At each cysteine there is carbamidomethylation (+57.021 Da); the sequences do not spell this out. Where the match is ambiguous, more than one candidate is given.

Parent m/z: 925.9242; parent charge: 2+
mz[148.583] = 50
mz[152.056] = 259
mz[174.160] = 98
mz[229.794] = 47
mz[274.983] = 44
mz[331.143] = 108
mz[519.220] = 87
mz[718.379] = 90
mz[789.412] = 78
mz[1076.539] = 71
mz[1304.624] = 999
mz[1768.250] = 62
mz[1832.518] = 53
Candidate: TDCGLPMTWATENNLK
Match probability: 90%
Modified residues: only the fixed ones; Chemical formula: C78H123N21O27S2; Mass error: -0.0 ppm; Explained intensity: 66%; Bond coverage: 4 of 15; Species: Caenorhabditis elegans
Annotation: y11 1304.624; int. CGL 331.143; y6 718.379; y7 789.412; y9 1076.539

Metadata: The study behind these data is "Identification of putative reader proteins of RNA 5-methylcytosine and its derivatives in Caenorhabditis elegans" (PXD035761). Taxon: Caenorhabditis elegans. Sample conditions: material: whole worm lysate, RNA bait pulldown; time: gravid adult; medium: NGM plates with E. coli HB101. Peptides were generated by digestion with trypsin. What were the spectra measured on? Q Exactive. Processing: isotope clusters collapsed and converted to charge 1; other peaks left as measured.